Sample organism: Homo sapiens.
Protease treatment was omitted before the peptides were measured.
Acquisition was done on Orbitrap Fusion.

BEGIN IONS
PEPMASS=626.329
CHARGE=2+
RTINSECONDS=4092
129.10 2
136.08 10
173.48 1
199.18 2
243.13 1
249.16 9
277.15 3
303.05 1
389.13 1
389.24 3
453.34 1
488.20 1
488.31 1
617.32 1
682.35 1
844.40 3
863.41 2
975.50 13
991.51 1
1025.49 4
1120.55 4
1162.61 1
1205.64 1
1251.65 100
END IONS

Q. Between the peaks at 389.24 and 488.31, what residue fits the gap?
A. Between the peaks lies a gap of 99.07, matching valine (V), for which the residue mass is 99.07.

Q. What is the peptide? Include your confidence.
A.
1) YLGSEDVVKEL (confident, 99%)

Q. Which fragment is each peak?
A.
imm(Y): 136.08
y2-H2O: 243.13
a2: 249.16
b2: 277.15
int. GSED: 389.13
y3: 389.24
y4: 488.31
precursor-H2O^2+: 617.32
b8: 863.41
y9: 975.50
b9: 991.51
b10: 1120.55
precursor: 1251.65

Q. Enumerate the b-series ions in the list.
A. b2, b8, b9 and b10.

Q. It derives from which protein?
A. AP-4 complex subunit beta-1 (AP4B1, Q9Y6B7), residues 3 to 13.